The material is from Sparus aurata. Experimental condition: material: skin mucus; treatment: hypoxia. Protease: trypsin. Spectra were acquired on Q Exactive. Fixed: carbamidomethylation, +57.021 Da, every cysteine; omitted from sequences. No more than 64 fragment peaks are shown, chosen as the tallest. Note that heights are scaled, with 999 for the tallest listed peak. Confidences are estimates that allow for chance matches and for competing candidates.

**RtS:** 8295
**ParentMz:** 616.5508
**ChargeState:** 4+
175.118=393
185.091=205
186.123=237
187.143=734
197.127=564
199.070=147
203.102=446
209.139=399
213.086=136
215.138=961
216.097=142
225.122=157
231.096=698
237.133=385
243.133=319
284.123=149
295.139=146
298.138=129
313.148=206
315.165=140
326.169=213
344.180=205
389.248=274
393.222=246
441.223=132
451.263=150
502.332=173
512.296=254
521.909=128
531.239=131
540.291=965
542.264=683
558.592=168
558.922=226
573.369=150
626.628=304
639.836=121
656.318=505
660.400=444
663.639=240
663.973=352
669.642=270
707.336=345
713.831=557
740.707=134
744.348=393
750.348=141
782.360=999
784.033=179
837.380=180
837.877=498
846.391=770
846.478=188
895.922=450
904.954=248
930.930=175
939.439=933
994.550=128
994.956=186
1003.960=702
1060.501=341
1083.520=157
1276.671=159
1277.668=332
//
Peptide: ITELESVQHDIDSMREEYLR (confident, 99%)
Modifications: none
Formula: C104H167N29O38S
Monoisotopic mass: 2462.1748 Da
Error: -0.3 ppm
Intensity explained: 64%
Backbone bonds with an ion: 13 of 19
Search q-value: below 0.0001
Protein: Desmoplakin b (LOC115591463, A0A671W225)
Order not shown by the fragments: I11-D12, S13-E17, Y18-L19
Assigned peaks: 175.118 = y1+, 451.263 = y3+, 1083.520 = y8+, 542.264 = y8++, 656.318 = y10++, 713.831 = y11++, 782.360 = y12++, 521.909 = y12+++, 846.391 = y13++, 895.922 = y14++, 939.439 = y15++, 626.628 = y15+++, 1003.960 = y16++, 669.642 = y16+++, 1060.501 = y17++, 707.336 = y17+++, 750.348 = y18+++, 784.033 = y19+++, 215.138 = b2+, 344.180 = b3+, 837.380 = y13-H2O++, 837.877 = y13-NH3++, 930.930 = y15-NH3++, 994.956 = y16-H2O++, 197.127 = b2-H2O+, 326.169 = b3-H2O+, 187.143 = a2+, 203.102 = TE-CO internal, 213.086 = TE-H2O internal, 225.122 = EL-H2O internal, 231.096 = TE internal, 243.133 = EL internal, 315.165 = SVQ internal
Apparently also in the isolation window: HVVGFLGGSPSQVSEGKEPADFWSALGGKK [z=5] - 237.133 = b2+, 389.248 = y4+, 393.222 = b4+, 502.332 = y5+, 540.291 = b5+, 573.369 = y6+, 660.400 = y7+, 846.478 = y8+